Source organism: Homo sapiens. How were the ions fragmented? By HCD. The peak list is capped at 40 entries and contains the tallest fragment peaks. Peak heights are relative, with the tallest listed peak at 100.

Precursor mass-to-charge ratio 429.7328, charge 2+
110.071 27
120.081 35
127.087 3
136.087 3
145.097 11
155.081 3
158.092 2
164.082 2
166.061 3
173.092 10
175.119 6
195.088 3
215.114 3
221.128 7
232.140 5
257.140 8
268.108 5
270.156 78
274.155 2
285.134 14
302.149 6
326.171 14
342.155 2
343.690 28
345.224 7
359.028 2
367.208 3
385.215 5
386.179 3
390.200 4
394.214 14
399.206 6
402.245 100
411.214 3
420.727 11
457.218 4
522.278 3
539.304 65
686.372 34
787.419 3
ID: ATFHGLGR
Confidence in the match: firm, 99%
Calculated monoisotopic mass: 857.4508 Da
Bond coverage: 7 of 7
Protein: Reticulon-4 receptor (RTN4R, Q9BZR6)
Position in protein: 124-131
Protein's organism: Homo sapiens
Measured neutral mass: 857.451 Da
Interpreted peaks: 110.071 (imm. H) | 120.081 (imm. F) | 145.097 (a2) | 155.081 (b2-H2O) | 158.092 (y1-NH3) | 173.092 (b2) | 175.119 (y1) | 195.088 (HG internal) | 215.114 (y2-NH3) | 232.140 (y2) | 257.140 (FH-CO internal) | 270.156 (y5²⁺) | 285.134 (FH internal) | 302.149 (b3-H2O) | 342.155 (FHG internal) | 343.690 (y6²⁺) | 345.224 (y3) | 385.215 (y4-NH3) | 386.179 (TFH internal) | 394.214 (y7²⁺) | 402.245 (y4) | 420.727 (prec-H2O²⁺) | 457.218 (b4) | 522.278 (y5-NH3) | 539.304 (y5) | 686.372 (y6) | 787.419 (y7)